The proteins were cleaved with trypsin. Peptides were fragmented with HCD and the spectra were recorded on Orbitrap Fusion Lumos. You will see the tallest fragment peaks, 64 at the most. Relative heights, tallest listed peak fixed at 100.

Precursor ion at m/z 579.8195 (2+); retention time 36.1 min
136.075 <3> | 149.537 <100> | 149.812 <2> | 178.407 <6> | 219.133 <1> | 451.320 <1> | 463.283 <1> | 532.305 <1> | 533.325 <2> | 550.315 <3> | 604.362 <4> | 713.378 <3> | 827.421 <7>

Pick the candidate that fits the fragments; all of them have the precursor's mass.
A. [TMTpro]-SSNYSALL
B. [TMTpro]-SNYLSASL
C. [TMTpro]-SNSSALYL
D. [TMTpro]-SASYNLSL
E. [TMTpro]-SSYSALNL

Option: D; peptide: [TMTpro]-SASYNLSL. Count of matched b and y ions: 0 for A, 1 for B, 0 for C, 5 for D and 0 for E.

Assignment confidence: 0.90
What each peak is:
b_5 827.421
b_4 713.378
b_3 550.315
immonium Y 136.075
y_2 219.133
b_2 463.283
b_3-H2O 532.305